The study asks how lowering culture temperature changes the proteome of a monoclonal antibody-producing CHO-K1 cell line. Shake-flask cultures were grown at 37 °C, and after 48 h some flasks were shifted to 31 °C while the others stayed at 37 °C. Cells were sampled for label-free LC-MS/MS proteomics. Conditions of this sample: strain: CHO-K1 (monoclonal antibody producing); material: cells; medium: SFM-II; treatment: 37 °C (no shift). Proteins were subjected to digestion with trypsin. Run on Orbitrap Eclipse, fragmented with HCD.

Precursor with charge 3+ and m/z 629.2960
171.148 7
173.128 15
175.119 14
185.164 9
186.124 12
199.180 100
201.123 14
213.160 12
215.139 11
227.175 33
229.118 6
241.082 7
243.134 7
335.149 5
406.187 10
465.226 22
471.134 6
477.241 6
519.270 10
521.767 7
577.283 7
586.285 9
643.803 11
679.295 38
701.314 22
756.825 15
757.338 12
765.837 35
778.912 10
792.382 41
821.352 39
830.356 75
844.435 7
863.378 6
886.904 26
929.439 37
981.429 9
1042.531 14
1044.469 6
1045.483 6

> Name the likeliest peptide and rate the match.
  LLEEDDELHLC(+57.02)LAC(+57.02)R, 99%

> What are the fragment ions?
y(1) 175.119, a(2) 199.180, int LE-CO 215.139, b(2) 227.175, int LE 243.134, y(2) 335.149, y(3) 406.187, y(7) 2+ 465.226, y(4) 519.270, y(8) 2+ 521.767, y(9)-H2O 2+ 577.283, y(9) 2+ 586.285, y(10) 2+ 643.803, y(5) 679.295, y(11) 2+ 701.314, y(12)-H2O 2+ 756.825, y(12) 2+ 765.837, y(6) 792.382, y(13)-H2O 2+ 821.352, y(13) 2+ 830.356, y(14) 2+ 886.904, y(7) 929.439, y(8) 1042.531

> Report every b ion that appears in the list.
b2.

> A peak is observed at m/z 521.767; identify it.
At m/z 521.767 the ion is y(8) 2+, which denotes the last 8 residues (LHLCLACR), charge 2+.

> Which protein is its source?
3-keto-steroid reductase/17-beta-hydroxysteroid dehydrogenase 7 (Hsd17b7, A0A8C2M2F1), residues 22 to 36.

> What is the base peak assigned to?
Assignment for m/z 199.180: a(2), i.e. the first 2 residues (LL), charge 1+, minus CO.